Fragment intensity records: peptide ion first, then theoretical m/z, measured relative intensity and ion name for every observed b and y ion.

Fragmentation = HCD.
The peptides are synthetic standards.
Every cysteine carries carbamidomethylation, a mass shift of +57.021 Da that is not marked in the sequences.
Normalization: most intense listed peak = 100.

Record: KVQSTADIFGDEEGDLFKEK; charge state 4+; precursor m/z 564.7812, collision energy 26
  147.113|9.3 <y1>
  276.155|2.8 <y2>
  356.229|12.2 <b3>
  365.690|4.2 <b7++>
  404.250|7.0 <y3>
  418.729|2.5 <y7++>
  422.232|1.9 <b8++>
  471.889|22.0 <y12+++>
  483.251|4.9 <y8++>
  509.584|2.4 <y13+++>
  544.309|4.7 <b5>
  547.772|10.2 <y9++>
  551.319|4.7 <y4>
  605.285|15.2 <y10++>
  605.288|15.2 <y16+++>
  615.346|6.4 <b6>
  633.796|96.0 <y11++>
  634.299|66.2 <y17+++>
  664.403|2.8 <y5>
  707.330|100.0 <y12++>
  730.373|65.9 <b7>
  763.872|7.8 <y13++>
  821.386|11.0 <y14++>
  836.451|10.6 <y7>
  843.457|33.7 <b8>
  856.904|2.3 <y15++>
  965.494|4.5 <y8>
  1094.536|2.2 <y9>
  1209.563|1.9 <y10>
  1266.585|1.9 <y11>

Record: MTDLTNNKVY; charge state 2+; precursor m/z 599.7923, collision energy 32
  182.081|74.9 <y1>
  233.095|66.5 <b2>
  281.150|17.0 <y2>
  348.122|100.0 <b3>
  409.245|21.8 <y3>
  459.721|1.7 <b8++>
  461.206|11.3 <b4>
  523.287|10.4 <y4>
  562.254|10.1 <b5>
  637.330|19.8 <y5>
  676.297|6.4 <b6>
  738.378|36.6 <y6>
  790.340|9.9 <b7>
  851.462|20.7 <y7>
  918.435|9.7 <b8>
  966.489|42.7 <y8>
  1017.503|21.0 <b9>
  1067.537|28.4 <y9>

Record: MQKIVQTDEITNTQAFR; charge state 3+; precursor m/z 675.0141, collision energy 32
  175.119|21.4 <y1>
  251.146|1.3 <b4++>
  260.106|23.1 <b2>
  311.669|1.9 <y5++>
  322.187|9.5 <y2>
  364.710|1.4 <b6++>
  388.201|8.6 <b3>
  393.224|17.6 <y3>
  415.234|1.3 <b7++>
  419.214|1.6 <y7++>
  472.747|9.2 <b8++>
  501.285|17.6 <b4>
  521.283|22.4 <y4>
  537.268|7.3 <b9++>
  600.354|15.1 <b5>
  622.331|34.2 <y5>
  648.315|1.3 <y11++>
  728.412|8.4 <b6>
  736.374|49.8 <y6>
  837.421|100.0 <y7>
  851.427|2.0 <b15++>
  944.487|7.1 <b8>
  950.505|19.4 <y8>
  1073.530|14.5 <b9>
  1079.548|8.8 <y9>
  1186.614|2.2 <b10>
  1194.575|6.3 <y10>
  1295.623|5.3 <y11>
  1522.750|1.6 <y13>

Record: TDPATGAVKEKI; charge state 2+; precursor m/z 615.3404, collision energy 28
  132.102|0.5 <y1>
  217.082|6.8 <b2>
  260.197|2.5 <y2>
  314.135|1.3 <b3>
  385.172|3.1 <b4>
  389.239|1.4 <y3>
  423.258|1.8 <y8++>
  458.777|1.2 <y9++>
  486.219|2.0 <b5>
  507.303|100.0 <y10++>
  517.334|3.2 <y4>
  549.793|2.5 <b11++>
  564.817|5.0 <y11++>
  614.278|1.1 <b7>
  616.403|2.3 <y5>
  687.440|1.5 <y6>
  713.346|1.8 <b8>
  744.461|10.4 <y7>
  845.509|14.7 <y8>
  916.546|5.8 <y9>
  970.484|1.8 <b10>
  1013.599|12.1 <y10>

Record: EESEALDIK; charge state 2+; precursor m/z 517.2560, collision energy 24
  147.113|20.7 <y1>
  259.092|18.7 <b2>
  260.197|35.1 <y2>
  375.224|42.7 <y3>
  388.213|32.5 <y7++>
  488.308|37.8 <y4>
  559.345|81.5 <y5>
  688.388|22.1 <y6>
  775.420|100.0 <y7>
  904.462|6.1 <y8>

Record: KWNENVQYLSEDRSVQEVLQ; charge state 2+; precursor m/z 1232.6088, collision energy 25
  147.076|2.3 <y1>
  260.160|3.0 <y2>
  315.182|2.2 <b2>
  429.224|2.4 <b3>
  558.267|2.2 <b4>
  616.330|4.1 <y5>
  771.378|8.6 <b6>
  899.437|6.7 <b7>
  958.532|12.0 <y8>
  988.977|3.3 <b16++>
  1053.498|18.8 <b17++>
  1062.500|5.1 <b8>
  1073.559|2.6 <y9>
  1103.032|61.5 <b18++>
  1159.574|100.0 <b19++>
  1168.561|13.7 <y19++>
  1175.584|7.8 <b9>
  1289.633|6.3 <y11>
  1402.717|3.5 <y12>
  1506.686|2.0 <b12>